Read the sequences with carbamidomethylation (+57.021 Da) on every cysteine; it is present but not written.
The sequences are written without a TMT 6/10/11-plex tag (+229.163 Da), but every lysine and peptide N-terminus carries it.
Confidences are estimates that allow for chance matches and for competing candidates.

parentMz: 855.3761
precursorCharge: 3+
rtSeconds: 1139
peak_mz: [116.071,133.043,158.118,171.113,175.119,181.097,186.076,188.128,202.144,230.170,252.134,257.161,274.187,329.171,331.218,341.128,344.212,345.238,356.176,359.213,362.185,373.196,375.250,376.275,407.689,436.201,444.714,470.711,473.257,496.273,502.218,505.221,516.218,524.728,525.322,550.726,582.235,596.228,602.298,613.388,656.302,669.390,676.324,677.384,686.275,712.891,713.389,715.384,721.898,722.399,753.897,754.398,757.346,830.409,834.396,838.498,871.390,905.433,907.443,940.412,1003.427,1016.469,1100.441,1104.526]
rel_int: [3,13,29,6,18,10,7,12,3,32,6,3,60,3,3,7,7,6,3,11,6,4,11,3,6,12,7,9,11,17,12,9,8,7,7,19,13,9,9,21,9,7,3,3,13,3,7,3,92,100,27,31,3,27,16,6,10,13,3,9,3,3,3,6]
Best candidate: EHCTGGCCPTAAQAGTGQ[Deamidated]TDVR (0.90)
Chemical formula: C97[13C]4H163N32[15N]O39S3
Calculated mass: 2563.1053 Da
Share of listed intensity explained: 32%
Backbone bonds with an ion: 14 of 21
Observed mass: 2563.106 Da
Residues the ladder does not order: P9-A11, A12-Q13, G15-T16, G17-D20
Matched peaks: 274.187 is y2, 230.170 is cleaved tag, 175.119 is y1, 496.273 is b2, 834.396 is y8, 686.275 is b10-H2O^2, 133.043 is immonium C(cam), 905.433 is y9, 436.201 is b6^2, 359.213 is b1, 871.390 is b6, 656.302 is b3, 596.228 is b8^2, 516.218 is b7^2, 407.689 is b5^2, 1104.526 is y11, 676.324 is y6, 331.218 is a1, 1016.469 is y10-NH3, 257.161 is y2-NH3, 757.346 is b4

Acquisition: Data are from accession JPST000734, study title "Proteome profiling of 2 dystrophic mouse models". The sample under study is from Mus musculus. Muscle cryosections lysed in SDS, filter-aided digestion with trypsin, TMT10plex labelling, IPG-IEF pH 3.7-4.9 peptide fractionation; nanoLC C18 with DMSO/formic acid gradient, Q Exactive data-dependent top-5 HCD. Experimental condition: strain: C57BL/6 background; material: tibialis anterior muscle; health: mixed: healthy and Duchenne muscular dystrophy models; multiplexed genotypes: wild type, mdx, mdx52 (3 mice each); fraction: IEF fraction 55. The proteins underwent trypsin digestion. Measured on Q Exactive (HCD).